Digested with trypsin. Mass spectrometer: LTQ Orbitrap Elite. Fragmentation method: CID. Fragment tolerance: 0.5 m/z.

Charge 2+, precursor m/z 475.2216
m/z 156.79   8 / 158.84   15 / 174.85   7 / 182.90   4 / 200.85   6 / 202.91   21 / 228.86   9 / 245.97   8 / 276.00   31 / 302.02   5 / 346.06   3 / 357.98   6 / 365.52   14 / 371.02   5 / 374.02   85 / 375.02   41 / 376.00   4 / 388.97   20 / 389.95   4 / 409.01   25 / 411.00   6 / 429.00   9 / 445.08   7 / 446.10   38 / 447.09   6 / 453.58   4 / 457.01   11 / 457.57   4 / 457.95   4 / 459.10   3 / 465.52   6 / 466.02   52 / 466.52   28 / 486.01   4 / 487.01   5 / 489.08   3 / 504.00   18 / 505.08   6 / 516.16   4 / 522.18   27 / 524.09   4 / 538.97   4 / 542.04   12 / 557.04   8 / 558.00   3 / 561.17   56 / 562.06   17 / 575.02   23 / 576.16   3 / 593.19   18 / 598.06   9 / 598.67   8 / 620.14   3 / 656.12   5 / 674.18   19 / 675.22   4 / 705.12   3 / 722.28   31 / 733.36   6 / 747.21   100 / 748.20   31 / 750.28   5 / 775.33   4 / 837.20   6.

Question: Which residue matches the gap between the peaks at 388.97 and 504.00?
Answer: The spacing of 115.03 matches aspartate (D), whose residue mass is 115.03.

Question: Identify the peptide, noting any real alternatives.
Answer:
1. SDWDAVTR [0.99]

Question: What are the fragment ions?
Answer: 158.84 W immonium, 202.91 b2, 276.00 y2, 357.98 y3-NH3, 371.02 b3-H2O, 374.02 y6++, 388.97 b3, 389.95 b3 13C, 429.00 y4-NH3, 446.10 y4, 447.09 y4 13C, 466.02 parent-H2O++, 486.01 b4-H2O, 504.00 b4, 505.08 b4 13C, 557.04 b5-H2O, 558.00 b5-H2O 13C, 561.17 y5, 562.06 y5 13C, 575.02 b5, 576.16 b5 13C, 656.12 b6-H2O, 674.18 b6, 675.22 b6 13C, 747.21 y6, 748.20 y6 13C

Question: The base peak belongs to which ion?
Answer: The ion y6 gives the peak at m/z 747.21; it corresponds to the last 6 residues (WDAVTR), charge 1+.